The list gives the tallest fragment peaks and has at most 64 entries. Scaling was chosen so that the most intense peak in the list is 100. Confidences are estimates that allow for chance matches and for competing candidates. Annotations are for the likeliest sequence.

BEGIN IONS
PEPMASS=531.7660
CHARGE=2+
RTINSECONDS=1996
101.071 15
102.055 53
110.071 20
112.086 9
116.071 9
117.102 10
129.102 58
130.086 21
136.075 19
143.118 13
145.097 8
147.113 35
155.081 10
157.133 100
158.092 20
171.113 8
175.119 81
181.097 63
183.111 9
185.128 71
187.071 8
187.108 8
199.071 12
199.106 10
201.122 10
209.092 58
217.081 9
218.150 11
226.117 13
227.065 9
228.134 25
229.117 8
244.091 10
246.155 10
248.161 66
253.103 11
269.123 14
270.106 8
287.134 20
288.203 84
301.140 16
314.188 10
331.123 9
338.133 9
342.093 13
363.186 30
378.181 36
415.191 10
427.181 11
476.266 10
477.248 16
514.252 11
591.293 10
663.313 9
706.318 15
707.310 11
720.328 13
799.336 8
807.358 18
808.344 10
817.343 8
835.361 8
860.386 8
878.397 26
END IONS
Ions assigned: immonium E 102.055 | y1-H2O 129.102 | y1-NH3 130.086 | y1 147.113 | a2 157.133 | b2 185.128 | y2-NH3 201.122 | y2 218.150 | GGE internal 244.091 | SGGE internal 331.123 | y3 378.181 | y4 477.248 | y6 663.313 | y7 720.328 | y8 807.358 | y9-H2O 860.386 | y9 878.397
Top candidate: ALASGGEVC(+57.02)AK
Confidence: near certain
Competing matches: nothing close
Theoretical neutral mass: 1061.5175 Da
Intensity explained: 37%
Cleavages seen: 8 of 10
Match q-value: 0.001

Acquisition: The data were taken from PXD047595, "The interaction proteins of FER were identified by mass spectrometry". Species: Arabidopsis thaliana. Experimental condition: genotype: FER-GFP transgenic; treatment: FER-GFP pull-down. Digestion was done with trypsin. The measurements used Q Exactive Plus as the mass spectrometer and HCD for fragmentation.